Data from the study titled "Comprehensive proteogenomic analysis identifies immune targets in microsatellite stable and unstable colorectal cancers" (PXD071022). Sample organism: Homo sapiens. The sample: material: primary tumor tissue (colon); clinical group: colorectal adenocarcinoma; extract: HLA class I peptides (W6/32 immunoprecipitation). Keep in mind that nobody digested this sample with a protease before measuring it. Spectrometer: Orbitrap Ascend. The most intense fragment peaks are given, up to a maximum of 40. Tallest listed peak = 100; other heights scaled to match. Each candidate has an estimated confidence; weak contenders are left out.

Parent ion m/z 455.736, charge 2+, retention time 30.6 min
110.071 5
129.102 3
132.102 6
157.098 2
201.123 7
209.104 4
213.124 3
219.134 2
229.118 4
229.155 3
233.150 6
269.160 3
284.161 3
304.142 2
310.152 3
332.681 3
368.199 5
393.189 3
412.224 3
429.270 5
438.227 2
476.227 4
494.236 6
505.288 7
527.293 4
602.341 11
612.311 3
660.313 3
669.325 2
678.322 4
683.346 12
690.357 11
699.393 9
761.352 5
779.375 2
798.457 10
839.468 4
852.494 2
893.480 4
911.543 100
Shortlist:
  SPHATPSTL [99%]
PTMs: none
Calculated mass: 909.4556 Da
Backbone bonds with an ion: 5 of 8
Source protein: Nuclear factor 1 A-type (NFIA, Q12857)
Residues: 360-368
Neutral mass: 909.457 Da
Order taken from the database: P2-A4, P6-S7
Annotation: [(110.071, "imm H"), (132.102, "y1"), (157.098, "a2"), (233.150, "y2"), (304.142, "b3-H2O"), (393.189, "b4"), (412.224, "y8^2"), (476.227, "b5-H2O"), (494.236, "b5"), (660.313, "b7-H2O"), (678.322, "b7"), (761.352, "b8-H2O"), (779.375, "b8")]